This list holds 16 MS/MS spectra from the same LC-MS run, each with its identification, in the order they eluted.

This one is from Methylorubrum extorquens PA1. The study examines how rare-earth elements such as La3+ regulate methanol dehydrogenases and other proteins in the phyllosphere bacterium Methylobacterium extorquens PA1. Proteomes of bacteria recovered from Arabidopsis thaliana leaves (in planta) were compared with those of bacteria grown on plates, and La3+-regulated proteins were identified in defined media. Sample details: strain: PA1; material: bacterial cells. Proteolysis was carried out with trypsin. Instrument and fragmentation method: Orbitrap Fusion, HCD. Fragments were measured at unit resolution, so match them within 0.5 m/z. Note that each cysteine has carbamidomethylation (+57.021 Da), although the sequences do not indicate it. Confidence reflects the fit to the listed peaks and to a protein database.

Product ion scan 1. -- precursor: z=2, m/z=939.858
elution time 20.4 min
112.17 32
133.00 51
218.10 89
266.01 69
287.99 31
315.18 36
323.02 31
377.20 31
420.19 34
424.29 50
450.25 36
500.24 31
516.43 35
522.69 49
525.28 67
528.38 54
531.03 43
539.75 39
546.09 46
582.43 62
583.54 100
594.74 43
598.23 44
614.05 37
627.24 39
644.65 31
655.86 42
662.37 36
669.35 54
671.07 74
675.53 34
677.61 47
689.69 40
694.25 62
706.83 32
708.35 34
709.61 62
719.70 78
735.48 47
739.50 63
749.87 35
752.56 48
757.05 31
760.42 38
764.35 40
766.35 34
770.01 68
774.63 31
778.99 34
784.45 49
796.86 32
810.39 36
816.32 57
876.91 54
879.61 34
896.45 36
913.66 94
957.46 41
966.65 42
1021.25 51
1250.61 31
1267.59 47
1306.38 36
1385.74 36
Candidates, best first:
- NGTCLKCDTCGSTTGCS (prob. 90%)
Neutral mass: 1877.701 Da
Labelled peaks: y4 424.29, y5 525.28, y7 669.35, b11 1267.59

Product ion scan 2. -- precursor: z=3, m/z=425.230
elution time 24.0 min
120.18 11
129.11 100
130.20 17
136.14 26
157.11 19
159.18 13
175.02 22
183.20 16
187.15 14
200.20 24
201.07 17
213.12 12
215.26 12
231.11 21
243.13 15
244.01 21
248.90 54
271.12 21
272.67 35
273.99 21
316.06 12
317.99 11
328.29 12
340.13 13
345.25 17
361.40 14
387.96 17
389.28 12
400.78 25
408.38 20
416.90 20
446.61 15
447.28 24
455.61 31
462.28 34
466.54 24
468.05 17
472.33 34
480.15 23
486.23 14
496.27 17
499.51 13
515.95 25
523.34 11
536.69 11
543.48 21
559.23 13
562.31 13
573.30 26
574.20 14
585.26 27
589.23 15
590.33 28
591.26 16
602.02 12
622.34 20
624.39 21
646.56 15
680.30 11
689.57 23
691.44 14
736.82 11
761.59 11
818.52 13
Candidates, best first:
- AGDVIEVKEASR (prob. 99%)
Neutral mass: 1272.668 Da
Labelled peaks: b2 129.11, y1-H2O 157.11, b3 244.01, y6²⁺ 345.25, y4 462.28, y8²⁺ 466.54, y9²⁺ 515.95, y10²⁺ or y5-NH3 573.30, b6 585.26, y5 590.33, y11²⁺ 602.02, y7 818.52

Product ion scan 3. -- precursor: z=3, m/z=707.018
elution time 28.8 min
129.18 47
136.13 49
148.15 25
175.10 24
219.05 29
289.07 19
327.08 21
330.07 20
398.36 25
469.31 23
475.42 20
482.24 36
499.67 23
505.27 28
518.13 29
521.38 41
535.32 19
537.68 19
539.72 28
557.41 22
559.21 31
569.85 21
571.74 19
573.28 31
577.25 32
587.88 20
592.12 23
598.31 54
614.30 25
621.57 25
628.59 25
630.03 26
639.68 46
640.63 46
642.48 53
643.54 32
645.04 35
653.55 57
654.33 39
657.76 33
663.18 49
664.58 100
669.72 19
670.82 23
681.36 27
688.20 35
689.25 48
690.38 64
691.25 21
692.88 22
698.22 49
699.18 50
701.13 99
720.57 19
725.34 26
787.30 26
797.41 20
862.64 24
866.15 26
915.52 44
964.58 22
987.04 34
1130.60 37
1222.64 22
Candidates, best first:
- RLQAETYTDGSTAAHKVAAE (prob. 99%)
Neutral mass: 2118.032 Da
Labelled peaks: a1 129.18, imm Y 136.13, y1 148.15, y2 219.05, b3 398.36, b4 469.31, b8²⁺ 482.24, y11²⁺ 521.38, b9²⁺ 539.72, y12-H2O²⁺ 569.85, b5 598.31, b6-H2O 681.36, b13²⁺ 698.22, b6 699.18, p-H2O³⁺ 701.13, y7 725.34, b16²⁺ 866.15, b17²⁺ 915.52, b11 1222.64

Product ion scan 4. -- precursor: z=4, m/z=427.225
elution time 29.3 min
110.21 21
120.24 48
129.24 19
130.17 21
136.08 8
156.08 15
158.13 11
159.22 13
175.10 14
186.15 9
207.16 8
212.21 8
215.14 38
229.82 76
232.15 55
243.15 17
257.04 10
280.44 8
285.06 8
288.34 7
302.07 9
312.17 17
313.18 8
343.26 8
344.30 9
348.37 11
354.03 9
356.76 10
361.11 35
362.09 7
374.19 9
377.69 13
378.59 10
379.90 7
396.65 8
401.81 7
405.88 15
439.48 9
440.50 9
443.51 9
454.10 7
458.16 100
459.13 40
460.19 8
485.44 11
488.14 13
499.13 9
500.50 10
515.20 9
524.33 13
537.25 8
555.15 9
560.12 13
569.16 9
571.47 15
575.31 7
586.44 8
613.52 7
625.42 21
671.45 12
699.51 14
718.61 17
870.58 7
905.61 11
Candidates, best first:
- IEGKDKEISFTPEGR (prob. 99%)
Neutral mass: 1704.871 Da
Labelled peaks: imm F 120.24, y1-NH3 158.13, y1 175.10, a2 215.14, y4²⁺ 229.82, y2 232.15, b2 243.15, y3-H2O 343.26, y3 361.11, y3+i 362.09, y4 458.16, y4+i 459.13, b6 671.45

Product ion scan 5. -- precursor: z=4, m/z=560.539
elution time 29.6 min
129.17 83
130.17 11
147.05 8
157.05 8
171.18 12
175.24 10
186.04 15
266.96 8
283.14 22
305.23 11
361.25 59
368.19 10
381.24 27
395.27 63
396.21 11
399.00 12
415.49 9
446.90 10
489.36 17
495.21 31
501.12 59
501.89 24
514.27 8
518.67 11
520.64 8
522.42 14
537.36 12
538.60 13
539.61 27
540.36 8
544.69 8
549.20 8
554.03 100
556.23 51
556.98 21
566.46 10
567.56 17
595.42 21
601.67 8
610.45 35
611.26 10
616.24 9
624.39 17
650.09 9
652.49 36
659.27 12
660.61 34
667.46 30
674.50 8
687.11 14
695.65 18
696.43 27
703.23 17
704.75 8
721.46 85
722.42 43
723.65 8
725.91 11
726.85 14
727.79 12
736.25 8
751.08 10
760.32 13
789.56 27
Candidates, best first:
- RPVIEGHMGELNGKPSTMTGK (prob. 99%)
Neutral mass: 2238.127 Da
Labelled peaks: a1 or y1-H2O 129.17, y1 147.05, y3 305.23, y7²⁺ 361.25, b7²⁺ 395.27, b9²⁺ 489.36, y5 537.36, b10²⁺ 554.03, p-H2O⁴⁺ 556.23, y11²⁺ 567.56, b5 595.42, b11²⁺ 610.45, y6 624.39, b6 652.49, y13²⁺ 660.61, b12²⁺ 667.46, b13-H2O²⁺ 687.11, y7 721.46, y7+i 722.42, y14²⁺ 725.91, b14-H2O²⁺ 751.08, b7 789.56

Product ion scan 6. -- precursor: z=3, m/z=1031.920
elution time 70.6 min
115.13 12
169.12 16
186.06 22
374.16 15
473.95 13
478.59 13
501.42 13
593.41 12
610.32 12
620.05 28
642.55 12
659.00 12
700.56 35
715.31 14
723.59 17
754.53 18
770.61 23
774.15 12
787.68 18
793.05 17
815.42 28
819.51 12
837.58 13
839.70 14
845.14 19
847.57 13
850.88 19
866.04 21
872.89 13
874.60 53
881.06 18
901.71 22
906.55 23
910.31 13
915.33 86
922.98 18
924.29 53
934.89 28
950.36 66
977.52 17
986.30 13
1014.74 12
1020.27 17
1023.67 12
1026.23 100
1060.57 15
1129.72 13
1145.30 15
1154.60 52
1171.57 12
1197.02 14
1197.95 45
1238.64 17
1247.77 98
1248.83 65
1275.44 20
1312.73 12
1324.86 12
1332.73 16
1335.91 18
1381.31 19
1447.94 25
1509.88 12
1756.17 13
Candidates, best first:
- GQFVLNQPIKTLGLHTVPVTLHPEVEVK (prob. 99%)
Neutral mass: 3092.738 Da
Labelled peaks: b2-NH3 169.12, b2 186.06, y6 700.56, b7 787.68, y14²⁺ 793.05, y7-H2O 819.51, y7 837.58, y23³⁺ 850.88, b16²⁺ 874.60, b17²⁺ 924.29, y17²⁺ 934.89, b26³⁺ or y8 950.36, p-H2O³⁺ 1026.23, y21-H2O²⁺ 1145.30, y21²⁺ 1154.60, b22²⁺ 1197.95, y11 1247.77, y11+i 1248.83, y23²⁺ 1275.44, y25²⁺ 1381.31, y13 1447.94, b14 1509.88

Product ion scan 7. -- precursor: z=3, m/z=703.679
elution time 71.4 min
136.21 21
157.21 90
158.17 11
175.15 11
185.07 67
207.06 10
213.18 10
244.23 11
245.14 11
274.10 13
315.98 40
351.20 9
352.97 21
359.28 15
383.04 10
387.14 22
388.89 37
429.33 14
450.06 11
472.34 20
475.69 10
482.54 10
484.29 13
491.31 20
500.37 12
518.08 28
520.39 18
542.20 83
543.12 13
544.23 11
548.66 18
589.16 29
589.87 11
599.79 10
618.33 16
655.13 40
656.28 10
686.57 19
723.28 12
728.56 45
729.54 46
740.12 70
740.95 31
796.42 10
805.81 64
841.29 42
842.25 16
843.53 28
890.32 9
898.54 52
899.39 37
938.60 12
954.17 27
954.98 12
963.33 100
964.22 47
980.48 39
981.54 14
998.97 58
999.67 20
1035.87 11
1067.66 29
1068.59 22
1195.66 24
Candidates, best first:
- IAEDAMAVLQSHDWPGNVR (prob. 99%)
Neutral mass: 2108.015 Da
Labelled peaks: a2 or y1-H2O 157.21, y1 175.15, b2 185.07, y2 274.10, b4 429.33, a5 472.34, b5 500.37, y5 542.20, y5+i 543.12, y11²⁺ 655.13, y6 728.56, y13²⁺ 740.12, y14²⁺ 805.81, y15²⁺ 841.29, y7 843.53, y16²⁺ 898.54, y17-H2O²⁺ 954.17, y17²⁺ 963.33, y8 980.48, y8+i 981.54, y9 1067.66, y9+i 1068.59, y10 1195.66

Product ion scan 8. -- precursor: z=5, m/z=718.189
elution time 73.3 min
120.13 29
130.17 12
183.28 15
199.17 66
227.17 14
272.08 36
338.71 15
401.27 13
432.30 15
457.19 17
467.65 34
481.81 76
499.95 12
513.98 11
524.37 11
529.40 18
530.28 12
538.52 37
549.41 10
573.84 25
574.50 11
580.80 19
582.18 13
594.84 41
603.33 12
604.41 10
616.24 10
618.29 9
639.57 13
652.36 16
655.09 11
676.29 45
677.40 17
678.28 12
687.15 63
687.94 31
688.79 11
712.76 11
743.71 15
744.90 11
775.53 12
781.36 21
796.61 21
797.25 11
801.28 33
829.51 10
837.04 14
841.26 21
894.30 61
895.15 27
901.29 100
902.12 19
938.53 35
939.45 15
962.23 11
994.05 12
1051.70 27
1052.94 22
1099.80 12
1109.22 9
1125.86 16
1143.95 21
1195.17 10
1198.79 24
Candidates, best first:
- LIAGLDRPSAGHIALDGEPITGPHPGVGLVFQEPR (prob. 90%)
Neutral mass: 3585.909 Da
Labelled peaks: imm F 120.13, a2 199.17, b2 227.17, y2 272.08, y5²⁺ 338.71, y3 401.27, y4 529.40, b12²⁺ 594.84, y5 676.29, y5+i 677.40, b14²⁺ 687.15, b15²⁺ 743.71, y6 775.53, b16²⁺ 801.28, b17²⁺ or b25³⁺ 829.51, b18²⁺ 894.30, y17²⁺ 901.29, b29³⁺ 938.53, y19²⁺ 994.05, b11 or y20²⁺ 1051.70, y22²⁺ 1143.95, b24²⁺ 1195.17, y11 1198.79

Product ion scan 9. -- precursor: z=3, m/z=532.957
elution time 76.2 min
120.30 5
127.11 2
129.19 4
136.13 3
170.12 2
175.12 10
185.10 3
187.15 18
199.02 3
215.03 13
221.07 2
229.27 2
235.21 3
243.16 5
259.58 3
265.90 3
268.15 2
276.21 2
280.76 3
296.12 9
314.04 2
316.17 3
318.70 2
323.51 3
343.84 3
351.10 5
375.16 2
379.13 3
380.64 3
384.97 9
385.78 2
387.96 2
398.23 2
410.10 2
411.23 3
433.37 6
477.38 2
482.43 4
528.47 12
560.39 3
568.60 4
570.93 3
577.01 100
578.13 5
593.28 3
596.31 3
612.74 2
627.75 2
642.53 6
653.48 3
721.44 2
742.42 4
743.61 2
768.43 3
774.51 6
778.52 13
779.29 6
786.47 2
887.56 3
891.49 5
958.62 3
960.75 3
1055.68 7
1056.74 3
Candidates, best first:
- ELAMPPALVDWAKR (prob. 99%)
Neutral mass: 1595.849 Da
Labelled peaks: y1 175.12, b2 243.16, b3-H2O 296.12, y10³⁺ 384.97, y9²⁺ 528.47, y4 560.39, y10²⁺ 577.01, y11²⁺ 642.53, y6 774.51, y7 887.56, y8 958.62, y9 1055.68, y9+i 1056.74

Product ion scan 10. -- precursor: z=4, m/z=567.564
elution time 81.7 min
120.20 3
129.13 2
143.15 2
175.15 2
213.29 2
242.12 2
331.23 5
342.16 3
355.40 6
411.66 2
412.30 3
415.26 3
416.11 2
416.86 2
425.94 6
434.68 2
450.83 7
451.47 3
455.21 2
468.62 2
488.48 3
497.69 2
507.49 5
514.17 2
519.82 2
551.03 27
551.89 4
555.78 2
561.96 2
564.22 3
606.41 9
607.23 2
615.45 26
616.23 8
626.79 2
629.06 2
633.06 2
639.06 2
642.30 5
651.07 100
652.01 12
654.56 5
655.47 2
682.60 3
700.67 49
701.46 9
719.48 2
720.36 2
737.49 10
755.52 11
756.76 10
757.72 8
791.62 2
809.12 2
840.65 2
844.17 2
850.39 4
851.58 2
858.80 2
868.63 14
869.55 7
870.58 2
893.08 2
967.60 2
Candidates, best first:
- KPEIDATLVAESIAQQLERR (prob. 99%)
Neutral mass: 2266.227 Da
Labelled peaks: y2 331.23, b3 355.40, y8²⁺ 507.49, y9²⁺ 551.03, y10-H2O²⁺ 606.41, y10²⁺ 615.45, y11²⁺ 651.07, b6 654.56, b6+i 655.47, y12²⁺ 700.67, b7-H2O 737.49, b7 755.52, b8 868.63, b8+i 869.55, b9 967.60

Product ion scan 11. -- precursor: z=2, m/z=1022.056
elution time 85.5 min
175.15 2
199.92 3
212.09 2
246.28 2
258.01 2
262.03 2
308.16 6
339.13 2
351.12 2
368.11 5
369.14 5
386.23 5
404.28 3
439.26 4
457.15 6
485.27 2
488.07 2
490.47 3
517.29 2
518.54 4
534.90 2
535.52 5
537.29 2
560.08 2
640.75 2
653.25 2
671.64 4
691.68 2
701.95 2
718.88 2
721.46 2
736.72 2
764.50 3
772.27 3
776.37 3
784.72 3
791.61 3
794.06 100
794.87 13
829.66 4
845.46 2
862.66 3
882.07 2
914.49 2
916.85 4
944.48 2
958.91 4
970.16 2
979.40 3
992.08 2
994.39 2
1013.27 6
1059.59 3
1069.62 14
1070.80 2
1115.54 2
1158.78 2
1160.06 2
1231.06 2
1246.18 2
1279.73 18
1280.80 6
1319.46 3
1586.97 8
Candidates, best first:
- QAADAPPLPLPGPFPVATQR (prob. 90%)
Neutral mass: 2042.097 Da
Labelled peaks: y1 175.15, y3 404.28, b5-H2O 439.26, y10²⁺ 535.52, b6-NH3 537.29, b8 764.50, y15²⁺ 794.06, y16²⁺ 829.66, p-H2O²⁺ 1013.27, y10 1069.62, y10+i 1070.80, y12 1279.73, y12+i 1280.80, y15 1586.97

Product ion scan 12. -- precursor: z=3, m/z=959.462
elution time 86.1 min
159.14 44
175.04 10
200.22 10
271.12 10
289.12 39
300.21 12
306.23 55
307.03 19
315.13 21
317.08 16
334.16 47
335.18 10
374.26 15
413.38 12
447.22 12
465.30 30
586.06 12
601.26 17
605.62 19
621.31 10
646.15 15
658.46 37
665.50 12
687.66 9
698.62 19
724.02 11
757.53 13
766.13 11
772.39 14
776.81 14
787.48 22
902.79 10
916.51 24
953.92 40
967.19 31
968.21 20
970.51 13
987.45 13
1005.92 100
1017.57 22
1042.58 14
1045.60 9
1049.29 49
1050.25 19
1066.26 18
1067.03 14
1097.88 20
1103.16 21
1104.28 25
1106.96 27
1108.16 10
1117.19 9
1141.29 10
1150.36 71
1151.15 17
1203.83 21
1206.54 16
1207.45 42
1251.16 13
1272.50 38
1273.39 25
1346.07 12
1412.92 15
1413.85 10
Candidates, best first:
- WFMLSDSPPERDVIWTEEGVQGAAR (prob. 99%)
Neutral mass: 2875.364 Da
Labelled peaks: imm W 159.14, y1 175.04, y3-NH3 300.21, a2 306.23, b2 334.16, y4 374.26, b3-H2O 447.22, b3 465.30, y6 601.26, y7 658.46, y14²⁺ 766.13, y8 787.48, y9 916.51, y18²⁺ 1005.92, y10 1017.57, b17²⁺ 1045.60, y19²⁺ 1049.29, y20²⁺ 1106.96, y21-H2O²⁺ 1141.29, y21²⁺ 1150.36, y22²⁺ 1206.54, y23²⁺ 1272.50, y24²⁺ 1346.07

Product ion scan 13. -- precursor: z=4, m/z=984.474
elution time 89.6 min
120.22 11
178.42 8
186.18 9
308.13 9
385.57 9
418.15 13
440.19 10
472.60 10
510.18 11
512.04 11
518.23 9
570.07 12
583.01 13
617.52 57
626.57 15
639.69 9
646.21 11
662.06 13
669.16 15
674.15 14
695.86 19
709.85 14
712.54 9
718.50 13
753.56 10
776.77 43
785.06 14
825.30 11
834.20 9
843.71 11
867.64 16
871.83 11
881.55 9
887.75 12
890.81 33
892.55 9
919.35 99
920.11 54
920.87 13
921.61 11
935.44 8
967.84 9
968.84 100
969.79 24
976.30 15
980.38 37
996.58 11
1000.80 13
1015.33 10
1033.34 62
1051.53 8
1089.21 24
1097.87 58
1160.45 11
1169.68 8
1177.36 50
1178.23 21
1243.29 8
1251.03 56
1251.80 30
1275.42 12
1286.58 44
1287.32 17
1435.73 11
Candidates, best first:
- LGICGEHGGDPASIAFCQEVGLDYVSCSPFRVPIAR (prob. 90%)
Neutral mass: 3933.867 Da
Labelled peaks: imm F 120.22, b12²⁺ 583.01, b13²⁺ 626.57, b15²⁺ 718.50, y13²⁺ 776.77, y14²⁺ or y21³⁺ 834.20, b17²⁺ 871.83, y15²⁺ 890.81, y16²⁺ 919.35, y17²⁺ 968.84, b10 996.58, b19²⁺ 1000.80, y18²⁺ 1033.34, y20²⁺ 1177.36, y21²⁺ 1251.03, y22²⁺ 1286.58, b15 1435.73

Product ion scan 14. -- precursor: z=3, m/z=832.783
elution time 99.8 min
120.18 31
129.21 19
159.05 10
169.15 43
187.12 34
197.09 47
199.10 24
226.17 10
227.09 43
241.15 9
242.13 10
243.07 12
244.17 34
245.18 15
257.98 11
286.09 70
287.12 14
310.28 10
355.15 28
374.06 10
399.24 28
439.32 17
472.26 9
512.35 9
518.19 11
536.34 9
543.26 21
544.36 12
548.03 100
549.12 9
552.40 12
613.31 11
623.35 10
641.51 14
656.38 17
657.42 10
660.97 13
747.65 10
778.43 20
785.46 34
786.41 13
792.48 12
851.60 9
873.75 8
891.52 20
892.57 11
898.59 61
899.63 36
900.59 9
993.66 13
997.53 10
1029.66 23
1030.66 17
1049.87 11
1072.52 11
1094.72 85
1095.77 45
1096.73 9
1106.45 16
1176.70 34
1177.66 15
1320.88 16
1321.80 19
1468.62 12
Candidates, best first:
- DAVILEKMEFPEPVIEIAVEPK (prob. 99%)
Neutral mass: 2495.327 Da
Labelled peaks: imm F 120.18, y1-H2O 129.21, a2 159.05, b2-H2O 169.15, b2 187.12, y2-H2O 226.17, y2 244.17, b3 286.09, y3-H2O 355.15, b4 399.24, y4 472.26, b5 512.35, y5 543.26, y10²⁺ 548.03, b6-H2O 623.35, b6 641.51, y6 656.38, y12²⁺ 660.97, y7 785.46, y7+i 786.41, y8 898.59, y8+i 899.63, y9 997.53, b9 1029.66, b9+i 1030.66, y18²⁺ 1049.87, y10 1094.72, y10+i 1095.77, y19²⁺ 1106.45, b10 1176.70, b10+i 1177.66, y12 1320.88

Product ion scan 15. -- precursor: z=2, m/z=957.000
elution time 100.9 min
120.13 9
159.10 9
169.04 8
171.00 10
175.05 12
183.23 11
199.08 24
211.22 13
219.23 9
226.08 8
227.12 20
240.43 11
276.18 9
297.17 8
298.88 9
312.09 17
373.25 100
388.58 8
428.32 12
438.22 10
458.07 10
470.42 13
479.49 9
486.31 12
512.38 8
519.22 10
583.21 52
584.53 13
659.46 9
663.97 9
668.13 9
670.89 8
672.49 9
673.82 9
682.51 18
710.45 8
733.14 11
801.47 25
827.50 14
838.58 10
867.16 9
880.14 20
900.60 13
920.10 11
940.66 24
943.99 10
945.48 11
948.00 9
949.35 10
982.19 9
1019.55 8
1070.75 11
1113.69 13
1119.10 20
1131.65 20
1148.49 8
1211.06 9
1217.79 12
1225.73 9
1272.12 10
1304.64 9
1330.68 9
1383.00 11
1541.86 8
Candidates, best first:
- LPTPEASMFAWVPIPEK (prob. 99%)
Neutral mass: 1911.985 Da
Labelled peaks: imm F 120.13, imm W 159.10, a2 183.23, b2 211.22, y2 276.18, y3 373.25, y8²⁺ 470.42, y4 486.31, y5 583.21, y6 682.51, y14²⁺ 801.47, b8 827.50, y16²⁺ 900.60, p-H2O²⁺ 948.00, y10 1217.79, y11 1304.64, b12 1330.68

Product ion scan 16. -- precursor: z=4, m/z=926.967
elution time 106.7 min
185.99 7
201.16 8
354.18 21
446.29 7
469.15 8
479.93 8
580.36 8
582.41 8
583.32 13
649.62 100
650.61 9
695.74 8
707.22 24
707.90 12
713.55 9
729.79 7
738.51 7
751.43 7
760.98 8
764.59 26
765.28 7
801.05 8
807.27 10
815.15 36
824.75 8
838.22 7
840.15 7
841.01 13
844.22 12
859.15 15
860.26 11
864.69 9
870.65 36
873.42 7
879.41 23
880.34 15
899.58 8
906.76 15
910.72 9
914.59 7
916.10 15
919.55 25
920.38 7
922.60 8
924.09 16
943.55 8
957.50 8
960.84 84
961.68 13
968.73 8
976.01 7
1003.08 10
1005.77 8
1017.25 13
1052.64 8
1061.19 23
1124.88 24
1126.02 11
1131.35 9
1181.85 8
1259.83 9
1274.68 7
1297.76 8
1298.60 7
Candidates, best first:
- NGSIDILFANIGELQSLYQTDDPDAAVAALREER (prob. 90%)
Neutral mass: 3703.839 Da
Labelled peaks: b4-H2O 354.18, b5-H2O 469.15, b6-H2O 582.41, b6-NH3 583.32, y12²⁺ 649.62, b7 713.55, y14²⁺ 764.59, y15²⁺ 815.15, b9-NH3 914.59, p-H2O⁴⁺ 922.60, y8 943.55, y17²⁺ 960.84, y18²⁺ 1017.25, y20²⁺ 1124.88, y12 1297.76, y12+i 1298.60